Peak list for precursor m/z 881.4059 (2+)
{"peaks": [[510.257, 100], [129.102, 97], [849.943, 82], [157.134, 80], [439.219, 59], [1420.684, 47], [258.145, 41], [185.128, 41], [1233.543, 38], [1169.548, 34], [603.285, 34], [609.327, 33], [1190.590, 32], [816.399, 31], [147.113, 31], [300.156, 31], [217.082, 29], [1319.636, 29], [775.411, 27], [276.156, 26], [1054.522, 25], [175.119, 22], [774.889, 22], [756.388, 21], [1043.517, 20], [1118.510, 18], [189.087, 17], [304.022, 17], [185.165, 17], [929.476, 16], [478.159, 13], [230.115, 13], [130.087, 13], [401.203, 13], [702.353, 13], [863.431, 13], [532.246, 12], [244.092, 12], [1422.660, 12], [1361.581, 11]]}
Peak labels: 129.102 [y1-H2O], 130.087 [y1-NH3], 147.113 [y1], 157.134 [a2], 185.128 [b2], 189.087 [internal DT-CO], 217.082 [internal DT], 230.115 [internal TQ], 244.092 [internal QD], 258.145 [y2-H2O], 276.156 [y2], 300.156 [b3], 401.203 [b4], 439.219 [y3], 478.159 [internal QDSM[+15.9949]], 510.257 [y4], 609.327 [y5], 756.388 [y6], 1054.522 [y9-CH4SO], 1118.510 [y9], 1169.548 [y10-CH4SO], 1233.543 [y10], 1422.660 [b13-CH4SO]
Best hit: ALDTQDSM[+15.9949]QFVAYEK (prob. 99%)
Modifications: oxidation on M8
Calculated mass: 1760.7927 Da
Intensity explained: 64%
Bonds covered: 11 of 14
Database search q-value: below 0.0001
Measured neutral mass: 1760.797 Da
Residues whose order the peaks leave open: A1-L2, S7-Q9
Probably co-isolated: VLKTEFNLNVAGGQDR, charge 2, m/z 880.97; its peaks: 175.119 [y1], 532.246 [y5], 603.285 [y6], 702.353 [y7], 816.399 [y8], 929.476 [y9], 1043.517 [y10], 1190.590 [y11], 1319.636 [y12], 1420.684 [y13]

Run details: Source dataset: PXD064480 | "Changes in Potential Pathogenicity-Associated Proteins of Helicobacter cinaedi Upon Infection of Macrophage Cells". The material is from Helicobacter cinaedi CCUG 18818 = ATCC BAA-847. Conditions of this sample: strain: ATCC BAA-847. Peptides were produced with trypsin as the protease. The peptides were measured on Q Exactive HF.